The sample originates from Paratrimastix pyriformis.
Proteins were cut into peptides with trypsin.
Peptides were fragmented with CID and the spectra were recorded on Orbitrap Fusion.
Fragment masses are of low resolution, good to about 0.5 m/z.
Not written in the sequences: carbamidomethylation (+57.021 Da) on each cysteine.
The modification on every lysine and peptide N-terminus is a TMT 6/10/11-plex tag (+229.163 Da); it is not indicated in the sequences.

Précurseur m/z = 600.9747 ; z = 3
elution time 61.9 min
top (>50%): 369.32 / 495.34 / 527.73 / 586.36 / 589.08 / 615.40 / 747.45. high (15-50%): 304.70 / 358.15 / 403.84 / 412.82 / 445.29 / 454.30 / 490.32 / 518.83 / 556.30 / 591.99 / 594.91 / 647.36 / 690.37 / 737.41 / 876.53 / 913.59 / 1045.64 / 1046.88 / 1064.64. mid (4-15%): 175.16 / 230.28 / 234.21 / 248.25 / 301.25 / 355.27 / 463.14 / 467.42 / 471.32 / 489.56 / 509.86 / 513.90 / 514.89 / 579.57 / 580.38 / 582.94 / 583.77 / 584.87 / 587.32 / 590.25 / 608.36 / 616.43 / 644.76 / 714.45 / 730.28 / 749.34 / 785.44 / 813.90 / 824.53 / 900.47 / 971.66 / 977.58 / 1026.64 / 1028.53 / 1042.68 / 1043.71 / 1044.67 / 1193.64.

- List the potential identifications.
  - QHLESTEGTVWER | secure, 99%

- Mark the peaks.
  y1 (175.16), b2²⁺ (248.25), b3²⁺ (304.70), b1 (358.15), b4²⁺ (369.32), b5²⁺ (412.82), b6-H2O²⁺ (454.30), b6²⁺ (463.14), a2 (467.42), y8²⁺ (489.56), y3 (490.32), b2 (495.34), b7-H2O²⁺ (518.83), b7²⁺ (527.73), b8²⁺ (556.30), precursor-H2O³⁺ (594.91), b3 (608.36), b10-H2O²⁺ (647.36), y5 (690.37), b4 (737.41), y6 (747.45), b11²⁺ (749.34), b12²⁺ (813.90), b5 (824.53), y7 (876.53), y8 (977.58), y9 (1064.64), y10 (1193.64)